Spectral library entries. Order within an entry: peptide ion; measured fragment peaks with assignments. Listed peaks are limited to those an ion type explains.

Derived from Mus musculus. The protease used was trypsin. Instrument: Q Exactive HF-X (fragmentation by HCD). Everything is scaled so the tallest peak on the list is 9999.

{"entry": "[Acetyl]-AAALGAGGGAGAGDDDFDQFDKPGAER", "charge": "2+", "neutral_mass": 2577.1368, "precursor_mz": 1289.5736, "m_z": [185.09, 228.13, 256.13, 369.21, 426.23, 497.27, 529.27, 554.29, 611.31, 657.37, 668.34, 739.37, 772.39, 796.40, 919.46, 920.40, 984.42, 1041.44, 1047.52, 1105.48, 1162.03, 1162.53, 1281.07, 1309.62, 1424.64, 1539.67, 1711.72, 1782.77, 1839.79, 1910.83, 1967.85, 2024.86, 2081.88, 2152.93], "intensity": [3002, 824, 8574, 3788, 6143, 2512, 9999, 1168, 938, 7351, 1650, 909, 1256, 563, 1261, 730, 704, 1509, 3836, 1717, 1125, 1830, 1483, 1980, 1509, 1521, 1685, 679, 1701, 614, 596, 918, 1864, 559], "ion": ["b_2", "a_3", "b_3", "b_4", "b_5", "b_6", "y_5", "b_7", "b_8", "y_6", "b_9", "b_10", "y_7", "b_11", "y_8", "y_17 2+", "y_19 2+", "y_21 2+", "y_9", "y_23 2+", "y_24 2+", "y_24 2+ isotope", "precursor-NH3 2+", "y_11", "y_12", "y_13", "y_15", "y_16", "y_17", "y_18", "y_19", "y_20", "y_21", "y_22"]}
Estimated confidence: almost certain, 99%

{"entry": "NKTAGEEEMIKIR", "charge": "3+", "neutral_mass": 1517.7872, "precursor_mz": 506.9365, "m_z": [175.12, 226.12, 243.15, 288.20, 330.71, 344.19, 386.23, 395.24, 416.30, 472.25, 529.38, 588.31, 638.83, 660.42, 789.46, 859.38, 918.51, 1047.54, 1104.57], "intensity": [9999, 5918, 3441, 3341, 1576, 1238, 1250, 880, 7545, 2884, 5649, 4480, 3873, 4142, 2615, 730, 2255, 590, 2438], "ion": ["y_1", "b_2-NH3", "b_2", "y_2", "y_5 2+", "b_3", "y_6-H2O 2+", "y_6 2+", "y_3", "b_5", "y_4", "y_10 2+", "y_11 2+", "y_5", "y_6", "b_8", "y_7", "y_8", "y_9"]}
Estimated confidence: almost certain, 99%